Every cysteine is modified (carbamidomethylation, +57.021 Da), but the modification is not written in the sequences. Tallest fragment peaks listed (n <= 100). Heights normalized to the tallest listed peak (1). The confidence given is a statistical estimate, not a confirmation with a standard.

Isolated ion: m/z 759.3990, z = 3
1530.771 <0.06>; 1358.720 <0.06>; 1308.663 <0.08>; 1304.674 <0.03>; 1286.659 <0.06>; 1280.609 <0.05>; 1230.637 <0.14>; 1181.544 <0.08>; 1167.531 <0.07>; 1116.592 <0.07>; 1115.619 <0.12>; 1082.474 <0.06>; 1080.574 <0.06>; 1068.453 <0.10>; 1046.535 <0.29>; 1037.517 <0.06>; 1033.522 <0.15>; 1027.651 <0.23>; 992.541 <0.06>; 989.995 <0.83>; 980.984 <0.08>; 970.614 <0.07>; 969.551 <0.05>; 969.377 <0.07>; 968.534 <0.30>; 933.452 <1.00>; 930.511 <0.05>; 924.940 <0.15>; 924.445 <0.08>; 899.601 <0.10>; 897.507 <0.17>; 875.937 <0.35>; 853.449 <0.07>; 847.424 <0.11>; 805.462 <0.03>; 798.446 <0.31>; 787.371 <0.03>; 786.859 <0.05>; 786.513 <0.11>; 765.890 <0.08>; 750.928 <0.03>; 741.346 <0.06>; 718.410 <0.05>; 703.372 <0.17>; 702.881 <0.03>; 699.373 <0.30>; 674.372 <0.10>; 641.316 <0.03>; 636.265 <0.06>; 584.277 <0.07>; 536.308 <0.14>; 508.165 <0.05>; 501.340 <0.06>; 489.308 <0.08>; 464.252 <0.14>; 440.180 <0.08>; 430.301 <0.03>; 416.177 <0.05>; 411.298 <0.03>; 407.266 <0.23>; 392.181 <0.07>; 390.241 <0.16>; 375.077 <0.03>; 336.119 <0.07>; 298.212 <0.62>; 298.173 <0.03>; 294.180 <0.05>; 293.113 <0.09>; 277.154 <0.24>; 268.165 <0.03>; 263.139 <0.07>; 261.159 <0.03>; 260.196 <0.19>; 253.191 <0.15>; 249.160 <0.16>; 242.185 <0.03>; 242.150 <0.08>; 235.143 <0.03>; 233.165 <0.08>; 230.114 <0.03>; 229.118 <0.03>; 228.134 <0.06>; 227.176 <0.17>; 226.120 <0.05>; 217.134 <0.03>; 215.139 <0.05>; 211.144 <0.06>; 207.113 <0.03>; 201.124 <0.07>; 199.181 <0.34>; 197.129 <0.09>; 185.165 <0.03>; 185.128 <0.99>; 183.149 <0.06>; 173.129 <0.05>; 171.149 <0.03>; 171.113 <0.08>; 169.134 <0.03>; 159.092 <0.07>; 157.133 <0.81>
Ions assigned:
260.196: y(2)+
407.266: y(3)+
536.308: y(4)+
699.373: y(5)+
798.446: y(6)+
897.507: y(7)+
968.534: y(8)+
1115.619: y(9)+
1230.637: y(10)+
1358.720: y(11)+
1530.771: y(13)+
765.890: y(13)++
847.424: y(14)++
875.937: y(15)++
933.452: y(16)++
989.995: y(17)++
185.128: b(2)+
298.212: b(3)+
411.298: b(4)+
1046.535: b(10)+
1308.663: b(12)+
242.185: y(2)-H2O+
390.241: y(3)-NH3+
924.445: y(16)-H2O++
924.940: y(16)-NH3++
980.984: y(17)-H2O++
1037.517: y(18)-H2O++
157.133: a(2)+
171.113: int. AV
199.181: int. LI-CO
201.124: int. LN[+0.9840]-CO
227.176: int. LI
229.118: int. LN[+0.9840]
233.165: int. FL-CO
235.143: int. VY-CO
261.159: int. FL
263.139: int. VY
293.113: int. YE
336.119: int. N[+0.9840]GY
392.181: int. VYE
416.177: int. GDKD
440.180: int. YEF
Match: ALILN[+0.9840]GYGDKDFAVVYEFLK - 99%
Modifications: deamidation on N5 | Formula: C109H162N22O31 | Calculated mass: 2275.1776 Da | Precursor mass error: -1.1 ppm | Measured neutral mass: 2275.175 Da

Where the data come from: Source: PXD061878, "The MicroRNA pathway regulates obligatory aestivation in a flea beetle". Derived from Psylliodes chrysocephalus. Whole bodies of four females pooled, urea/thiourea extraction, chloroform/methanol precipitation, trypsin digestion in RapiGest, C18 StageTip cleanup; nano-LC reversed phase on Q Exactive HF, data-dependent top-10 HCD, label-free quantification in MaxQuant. Digested with trypsin. Fragmentation was carried out by HCD.